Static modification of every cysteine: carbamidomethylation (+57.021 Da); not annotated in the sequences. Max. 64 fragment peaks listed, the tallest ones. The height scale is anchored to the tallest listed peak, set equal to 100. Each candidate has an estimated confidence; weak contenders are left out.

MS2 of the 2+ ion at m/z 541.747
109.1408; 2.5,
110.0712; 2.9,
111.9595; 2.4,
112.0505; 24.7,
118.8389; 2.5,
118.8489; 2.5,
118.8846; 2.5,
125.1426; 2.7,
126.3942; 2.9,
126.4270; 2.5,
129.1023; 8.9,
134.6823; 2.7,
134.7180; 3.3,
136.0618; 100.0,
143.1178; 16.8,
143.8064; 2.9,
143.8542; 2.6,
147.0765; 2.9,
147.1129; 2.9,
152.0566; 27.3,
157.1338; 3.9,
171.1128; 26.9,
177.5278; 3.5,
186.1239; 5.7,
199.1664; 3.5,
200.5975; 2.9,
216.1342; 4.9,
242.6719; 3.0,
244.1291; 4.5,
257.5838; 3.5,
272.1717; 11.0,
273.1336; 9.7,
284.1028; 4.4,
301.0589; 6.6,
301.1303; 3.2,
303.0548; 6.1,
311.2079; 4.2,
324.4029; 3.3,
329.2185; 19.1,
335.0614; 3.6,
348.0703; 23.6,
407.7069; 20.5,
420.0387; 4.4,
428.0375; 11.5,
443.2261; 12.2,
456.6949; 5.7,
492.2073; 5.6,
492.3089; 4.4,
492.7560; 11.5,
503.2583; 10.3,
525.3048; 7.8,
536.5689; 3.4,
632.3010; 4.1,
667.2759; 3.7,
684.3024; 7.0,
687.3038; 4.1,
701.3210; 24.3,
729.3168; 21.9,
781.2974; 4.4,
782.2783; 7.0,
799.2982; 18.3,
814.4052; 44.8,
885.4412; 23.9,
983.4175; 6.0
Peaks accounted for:
129.10,y1-H2O
143.12,a2
147.11,y1
171.11,b2
407.71,y7-H3PO4++
443.23,y8-H3PO4++
456.69,y7++
492.76,p-H3PO4++
503.26,y4
632.30,y5
701.32,y6-H3PO4
782.28,y6-NH3
799.30,y6
814.41,y7-H3PO4
885.44,y8-H3PO4
983.42,y8
Proposed peptide: VAIS(+79.97)ENNQK (0.99)
Mods: phosphorylation on S4
Bond coverage: 6 of 8
Residues whose order the peaks leave open: N6-Q8

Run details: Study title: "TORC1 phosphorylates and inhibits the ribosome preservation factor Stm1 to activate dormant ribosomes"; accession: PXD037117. Species listed for the study: Saccharomyces cerevisiae and Homo sapiens. Sample details: extract: phosphopeptides (Fe(III)-IMAC enrichment). Instrument | Orbitrap Fusion Lumos.